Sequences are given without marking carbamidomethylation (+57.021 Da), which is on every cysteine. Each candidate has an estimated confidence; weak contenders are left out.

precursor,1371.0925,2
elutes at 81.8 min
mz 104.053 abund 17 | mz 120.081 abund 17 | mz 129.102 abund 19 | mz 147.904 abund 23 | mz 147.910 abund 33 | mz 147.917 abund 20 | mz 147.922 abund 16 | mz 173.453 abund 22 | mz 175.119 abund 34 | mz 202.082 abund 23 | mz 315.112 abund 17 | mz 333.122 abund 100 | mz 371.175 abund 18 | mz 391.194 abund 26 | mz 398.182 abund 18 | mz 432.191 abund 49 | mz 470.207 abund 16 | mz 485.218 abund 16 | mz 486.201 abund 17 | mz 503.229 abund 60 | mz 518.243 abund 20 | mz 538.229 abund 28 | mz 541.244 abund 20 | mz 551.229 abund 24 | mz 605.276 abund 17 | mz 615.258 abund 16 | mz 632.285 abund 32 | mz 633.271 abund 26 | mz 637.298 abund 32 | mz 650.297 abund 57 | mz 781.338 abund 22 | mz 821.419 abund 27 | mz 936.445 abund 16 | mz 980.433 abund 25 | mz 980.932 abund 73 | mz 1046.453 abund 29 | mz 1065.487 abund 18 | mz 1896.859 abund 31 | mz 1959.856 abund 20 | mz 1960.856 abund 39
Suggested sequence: NSMVAFMPWN(+0.98)GYNYEDAIVM(+15.99)SER - 0.75 or NSMVAFMPWNGYN(+0.98)YEDAIVM(+15.99)SER - 0.10
From protein: DNA-directed RNA polymerase subunit beta (rpoB, A0AA86AJL6)
Residues: 812-834
Species: Sulfurospirillum multivorans
Measured neutral mass: 2740.170 Da
Fragment assignments under the best match: 175.119: y(1); 391.194: y(3); 538.229: y(4); 637.298: y(5); 821.419: y(7); 936.445: y(8); 1065.487: y(9); 1960.856: y(16); 980.932: y(16)^2; 1046.453: y(17)^2; 202.082: b(2); 333.122: b(3); 432.191: b(4); 503.229: b(5); 650.297: b(6); 781.338: b(7); 315.112: b(3)-H2O; 485.218: b(5)-H2O; 486.201: b(5)-NH3; 632.285: b(6)-H2O; 633.271: b(6)-NH3; 104.053: imm(M); 120.081: imm(F)

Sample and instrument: Species in the dataset: Sulfurospirillum multivorans and Sulfurospirillum cavolei NBRC 109482. Sample details: material: cells; extract: crude extract, short SDS gel cleanup. The peptides result from digestion with trypsin. Spectra from Orbitrap Fusion, fragmentation method HCD.